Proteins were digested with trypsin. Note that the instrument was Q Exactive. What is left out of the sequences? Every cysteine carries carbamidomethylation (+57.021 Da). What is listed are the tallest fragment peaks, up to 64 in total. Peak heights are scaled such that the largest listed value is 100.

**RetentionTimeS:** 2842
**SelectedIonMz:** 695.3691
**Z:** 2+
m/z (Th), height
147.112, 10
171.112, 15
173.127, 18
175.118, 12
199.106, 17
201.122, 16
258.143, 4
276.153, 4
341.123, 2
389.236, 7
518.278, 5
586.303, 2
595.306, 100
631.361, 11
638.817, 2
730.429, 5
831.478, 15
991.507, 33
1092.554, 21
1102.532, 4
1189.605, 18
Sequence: LSPTCTVIELQ(deam)K
Match confidence: 99%
Molecular formula: C60H104N14O21S; Calculated mass: 1388.7221 Da; Precursor mass error: +1.1 ppm; Matched intensity: 95%; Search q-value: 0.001
Labelled peaks: 595.306 is y10²⁺; 991.507 is y8; 1092.554 is y9; 1189.605 is y10; 173.127 is a2; 199.106 is internal PT; 201.122 is b2; 171.112 is internal PT-CO; 831.478 is y7; 631.361 is y5; 147.112 is y1; 389.236 is y3; 730.429 is y6; 518.278 is y4; 276.153 is y2; 258.143 is y2-H2O; 638.817 is y11²⁺; 586.303 is y10-H2O²⁺